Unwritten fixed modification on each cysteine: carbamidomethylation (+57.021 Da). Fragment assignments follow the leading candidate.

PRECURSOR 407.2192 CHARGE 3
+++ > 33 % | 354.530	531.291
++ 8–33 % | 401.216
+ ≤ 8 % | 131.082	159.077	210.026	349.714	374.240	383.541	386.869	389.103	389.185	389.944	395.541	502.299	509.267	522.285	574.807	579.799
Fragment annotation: 531.291 (y9^2+) | 354.530 (y9^3+) | 401.216 (prec-18^3+) | 159.077 (b2) | 349.714 (y6^2+) | 383.541 (y10^3+) | 574.807 (y10^2+) | 131.082 (a2) | 502.299 (y4) | 522.285 (y9-18^2+)
Candidate: ASPEHPVLVDR [fairly confident]
Theoretical neutral mass: 1218.6357 Da | Precursor error: +0.1 ppm | Matched intensity: 89% | Bond coverage: 4 of 10 | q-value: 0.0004 | Protein match: Carbamoyl phosphate synthase large chain (carB, P63739) | Protein positions: 736-746 | Taxon: Staphylococcus aureus

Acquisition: Source organism: Staphylococcus aureus. Sample conditions: strain: USA300 JE2; material: cells; medium: tryptic soy agar with 100 mM MgCl2; time: 24 h growth; extract: streptavidin enrichment of probe-labelled proteins. The sample was digested using trypsin. Acquisition: CID on LTQ Orbitrap.